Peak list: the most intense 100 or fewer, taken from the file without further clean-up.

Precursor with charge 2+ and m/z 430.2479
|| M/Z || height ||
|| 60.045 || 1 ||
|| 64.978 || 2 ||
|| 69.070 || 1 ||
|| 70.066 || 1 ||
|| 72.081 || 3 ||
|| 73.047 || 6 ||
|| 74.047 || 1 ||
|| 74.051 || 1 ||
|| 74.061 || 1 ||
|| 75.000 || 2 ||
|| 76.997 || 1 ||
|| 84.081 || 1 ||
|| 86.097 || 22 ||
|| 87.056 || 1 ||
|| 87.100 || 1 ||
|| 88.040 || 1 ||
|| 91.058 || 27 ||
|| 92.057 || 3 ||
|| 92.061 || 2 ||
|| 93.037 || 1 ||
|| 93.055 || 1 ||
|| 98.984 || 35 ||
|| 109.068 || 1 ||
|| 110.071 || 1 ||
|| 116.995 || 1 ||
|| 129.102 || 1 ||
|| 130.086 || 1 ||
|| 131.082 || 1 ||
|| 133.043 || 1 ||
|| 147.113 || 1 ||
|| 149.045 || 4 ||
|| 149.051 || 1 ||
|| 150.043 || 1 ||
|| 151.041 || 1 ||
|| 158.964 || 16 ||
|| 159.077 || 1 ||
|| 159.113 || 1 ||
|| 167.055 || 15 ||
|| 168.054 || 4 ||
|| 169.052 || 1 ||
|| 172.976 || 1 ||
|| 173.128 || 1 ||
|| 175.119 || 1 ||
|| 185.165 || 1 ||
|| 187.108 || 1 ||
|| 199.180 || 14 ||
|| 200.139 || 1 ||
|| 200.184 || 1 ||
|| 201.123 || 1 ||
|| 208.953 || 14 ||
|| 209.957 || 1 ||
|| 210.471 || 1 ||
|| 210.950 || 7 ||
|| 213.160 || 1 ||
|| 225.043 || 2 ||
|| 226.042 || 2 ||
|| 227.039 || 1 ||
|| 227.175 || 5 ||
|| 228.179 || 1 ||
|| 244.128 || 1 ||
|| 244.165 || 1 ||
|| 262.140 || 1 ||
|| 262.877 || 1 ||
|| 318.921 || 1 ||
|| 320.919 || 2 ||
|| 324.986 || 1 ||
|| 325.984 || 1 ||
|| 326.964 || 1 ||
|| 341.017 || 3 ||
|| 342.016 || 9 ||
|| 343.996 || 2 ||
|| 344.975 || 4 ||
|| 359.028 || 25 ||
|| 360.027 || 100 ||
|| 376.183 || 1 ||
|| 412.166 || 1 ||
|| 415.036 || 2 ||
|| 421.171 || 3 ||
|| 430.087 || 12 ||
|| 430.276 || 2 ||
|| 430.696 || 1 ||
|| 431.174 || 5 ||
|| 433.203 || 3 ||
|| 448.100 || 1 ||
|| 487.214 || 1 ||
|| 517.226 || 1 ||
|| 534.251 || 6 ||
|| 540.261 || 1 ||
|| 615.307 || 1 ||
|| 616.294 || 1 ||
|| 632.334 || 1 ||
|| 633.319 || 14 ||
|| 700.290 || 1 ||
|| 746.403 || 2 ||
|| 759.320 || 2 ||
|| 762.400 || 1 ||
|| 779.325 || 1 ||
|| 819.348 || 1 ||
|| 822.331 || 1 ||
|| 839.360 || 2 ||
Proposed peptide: IIVTGNDK
Posterior probability: 99%
Next best: none
Modifications: none | Error: +0.2 ppm | Explained intensity: 19% | Bond coverage: 7 of 7 | Protein: Uncharacterized protein (NVIE_005910, A0A060HGU1) | Observed mass: 858.481 Da
Annotation:
ion	m/z
imm L/I	86.097
a2	199.180
y6	633.319
y5	534.251
b2	227.175
y4	433.203
imm V	72.081
y7	746.403
y1-H2O	129.102
a2 M+1	200.184
imm K-NH3	84.081
imm L/I M+1	87.100
y2	262.140
y1	147.113
y3	376.183
b2 M+1	228.179
y1-NH3	130.086
y6-H2O	615.307
imm D	88.040
y2-H2O	244.128
y5-NH3	517.226
imm T	74.061
y6-NH3	616.294
imm N	87.056

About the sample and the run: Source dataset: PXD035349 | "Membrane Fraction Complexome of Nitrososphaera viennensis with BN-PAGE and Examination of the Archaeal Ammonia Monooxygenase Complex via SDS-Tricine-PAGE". The analysed material came from Nitrososphaera viennensis EN76. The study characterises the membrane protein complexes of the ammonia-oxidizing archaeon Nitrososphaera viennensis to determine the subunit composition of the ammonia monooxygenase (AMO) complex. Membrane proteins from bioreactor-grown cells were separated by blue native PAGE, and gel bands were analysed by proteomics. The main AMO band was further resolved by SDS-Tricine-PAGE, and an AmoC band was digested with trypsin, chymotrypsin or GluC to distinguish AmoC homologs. Sample details: strain: EN76; material: membrane fraction; medium: freshwater medium with ammonium chloride and pyruvate; setting: continuous bioreactor culture; extract: n-dodecyl-beta-D-maltoside solubilised membrane proteins, gel bands. Proteolysis: trypsin. Instrument | Q Exactive HF. Fragments with a clear isotope pattern were recalculated as singly charged ions.